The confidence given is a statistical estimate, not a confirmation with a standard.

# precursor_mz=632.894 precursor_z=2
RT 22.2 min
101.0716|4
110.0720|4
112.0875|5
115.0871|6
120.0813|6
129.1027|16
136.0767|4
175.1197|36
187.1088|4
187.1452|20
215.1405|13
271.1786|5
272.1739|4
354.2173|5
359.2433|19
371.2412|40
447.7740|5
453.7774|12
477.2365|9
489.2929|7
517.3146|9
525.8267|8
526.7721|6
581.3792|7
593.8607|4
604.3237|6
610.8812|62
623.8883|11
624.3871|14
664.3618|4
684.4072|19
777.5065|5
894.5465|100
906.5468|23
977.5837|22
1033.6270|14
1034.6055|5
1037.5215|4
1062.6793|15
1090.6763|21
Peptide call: TLRPLPVEAIR, probability 99%
Calculated mass: 1263.7663 Da; Intensity explained: 74%; Backbone bonds with an ion: 7 of 10; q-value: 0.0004; Protein: 2-oxoglutarate ferredoxin oxidoreductase subunit alpha (SAMN02745219_02100, A0A1M6HUB1); Order taken from the database: T1-L2, P4-L5, P6-V7
Matched peaks: 894.55 -> y8, 371.24 -> b3, 175.12 -> y1, 906.55 -> b8, 977.58 -> b9, 1090.68 -> b10, 187.15 -> a2, 684.41 -> y6, 359.24 -> y3, 1062.68 -> a10, 624.39 -> precursor-NH3(2+), 1033.63 -> y9-NH3, 215.14 -> b2, 453.78 -> b8(2+), 623.89 -> precursor-H2O(2+), 517.31 -> y9-NH3(2+), 525.83 -> y9(2+), 489.29 -> b9(2+), 581.38 -> b5, 112.09 -> immonium R-NH3, 354.22 -> b3-NH3, 271.18 -> y2-NH3, 777.51 -> b7, 447.77 -> y8(2+)

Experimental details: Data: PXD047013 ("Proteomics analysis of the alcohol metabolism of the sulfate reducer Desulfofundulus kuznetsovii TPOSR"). Origin (species): Desulfofundulus sp. TPOSR. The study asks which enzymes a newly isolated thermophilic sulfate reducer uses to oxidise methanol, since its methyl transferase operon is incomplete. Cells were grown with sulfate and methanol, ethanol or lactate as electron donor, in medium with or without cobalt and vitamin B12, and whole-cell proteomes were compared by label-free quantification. The sample: strain: TPOSR (DSM 110707); genome: GCF_011393055.1; material: cells; time: mid-exponential phase. The peptides come from proteins digested with trypsin. Fragmentation by HCD; spectra measured on Orbitrap Exploris 480.